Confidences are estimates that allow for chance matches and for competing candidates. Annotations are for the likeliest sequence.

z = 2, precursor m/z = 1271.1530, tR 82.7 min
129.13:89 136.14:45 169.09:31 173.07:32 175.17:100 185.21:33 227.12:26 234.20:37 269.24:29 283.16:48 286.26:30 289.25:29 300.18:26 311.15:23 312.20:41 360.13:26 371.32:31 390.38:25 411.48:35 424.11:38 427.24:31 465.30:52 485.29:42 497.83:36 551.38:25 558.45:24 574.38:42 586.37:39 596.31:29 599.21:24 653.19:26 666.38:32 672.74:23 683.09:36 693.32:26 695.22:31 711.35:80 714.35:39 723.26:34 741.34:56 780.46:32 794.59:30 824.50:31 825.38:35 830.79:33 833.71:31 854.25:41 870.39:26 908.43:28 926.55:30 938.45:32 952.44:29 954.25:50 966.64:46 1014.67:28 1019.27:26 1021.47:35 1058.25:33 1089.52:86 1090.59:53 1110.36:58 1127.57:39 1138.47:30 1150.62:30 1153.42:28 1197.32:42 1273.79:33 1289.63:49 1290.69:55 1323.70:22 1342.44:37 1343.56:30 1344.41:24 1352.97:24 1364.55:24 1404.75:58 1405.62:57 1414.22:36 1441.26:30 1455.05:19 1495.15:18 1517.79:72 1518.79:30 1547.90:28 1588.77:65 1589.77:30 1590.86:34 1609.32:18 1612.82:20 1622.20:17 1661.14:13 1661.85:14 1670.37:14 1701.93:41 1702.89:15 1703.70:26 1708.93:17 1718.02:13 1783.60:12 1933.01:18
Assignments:
175.17  y1+
312.20  y2+
574.38  y4+
711.35  y5+
824.50  y6+
952.44  y7+
1089.52  y8+
1289.63  y10+
1404.75  y11+
1517.79  y12+
1588.77  y13+
1701.93  y14+
966.64  y16++
311.15  b2+
424.11  b3+
741.34  b6+
1718.02  b15+
693.32  y5-H2O+
723.26  b6-H2O+
283.16  a2+
136.14  Imm-Y
1090.59  y8+ 13C
1405.62  y11+ 13C
1518.79  y12+ 13C
1702.89  y14+ 13C
Possible peptides:
1) FYIGEMVLAIDSIHQLHYVHR - very high
Chemical formula: C118H177N31O30S | Intensity explained: 34% | Backbone bonds with an ion: 16 of 20 | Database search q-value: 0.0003 | Taxon: Homo sapiens | Measured neutral mass: 2540.291 Da

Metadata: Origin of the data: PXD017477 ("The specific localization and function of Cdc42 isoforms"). The sample is from Homo sapiens. The sample: strain: HEK; material: cell lysate; extract: GFP-Trap immunoprecipitation, on-bead trypsin/LysC digest; time: 2 days after transfection. Proteins were subjected to digestion with trypsin. Peptides were fragmented with HCD and the spectra were recorded on Orbitrap Fusion. Fragment masses are of low resolution, good to about 0.5 m/z.